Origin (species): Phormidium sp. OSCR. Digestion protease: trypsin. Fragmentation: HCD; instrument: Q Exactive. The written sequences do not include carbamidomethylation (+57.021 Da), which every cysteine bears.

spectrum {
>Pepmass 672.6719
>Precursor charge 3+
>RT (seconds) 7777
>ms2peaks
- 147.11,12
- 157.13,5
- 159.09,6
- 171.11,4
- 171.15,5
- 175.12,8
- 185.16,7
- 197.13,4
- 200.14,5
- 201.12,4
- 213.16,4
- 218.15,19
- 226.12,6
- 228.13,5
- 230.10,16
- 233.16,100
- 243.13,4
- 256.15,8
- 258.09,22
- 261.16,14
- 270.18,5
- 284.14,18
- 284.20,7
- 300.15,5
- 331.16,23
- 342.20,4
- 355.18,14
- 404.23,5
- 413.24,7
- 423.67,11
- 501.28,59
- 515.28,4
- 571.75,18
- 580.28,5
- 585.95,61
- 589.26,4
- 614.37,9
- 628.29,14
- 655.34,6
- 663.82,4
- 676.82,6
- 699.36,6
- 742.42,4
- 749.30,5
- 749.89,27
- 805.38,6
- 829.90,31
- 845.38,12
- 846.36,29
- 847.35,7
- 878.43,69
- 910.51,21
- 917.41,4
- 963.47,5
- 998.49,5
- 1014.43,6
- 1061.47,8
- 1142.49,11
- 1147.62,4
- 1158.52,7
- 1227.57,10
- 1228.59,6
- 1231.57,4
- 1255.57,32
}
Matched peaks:
| m/z | ion |
|---|---|
| 147.11 | y1 +K |
| 218.15 | y2 +A |
| 404.23 | y3 +W |
| 501.28 | y4 +P |
| 614.37 | y5 +L |
| 742.42 | y6 +Q |
| 910.51 | y8 +PA |
| 699.36 | y12++ |
| 749.89 | y13++ +T |
| 829.90 | y14++ +C |
| 878.43 | y15++ +P |
| 585.95 | y15+++ |
| 261.16 | b2 +FI |
| 200.14 | y2-H2O |
| 201.12 | y2-NH3 |
| 233.16 | a2 |
| 230.10 | int. PC-CO |
| 256.15 | int. PW-CO |
| 258.09 | int. PC |
| 284.14 | int. PW |
| 355.18 | int. PWA |
| 159.09 | imm W |
Ranking:
1. FIPCTSERDPAQLPWAK: very high
Modified residues: only the fixed ones | Calculated mass: 2014.9935 Da | Mass error: +0.2 ppm | Intensity explained: 61% | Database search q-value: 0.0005 | Peptide ends: one end was not made by the enzyme | Stretches of unproven order: F1-I2, S6-D9, P10-A11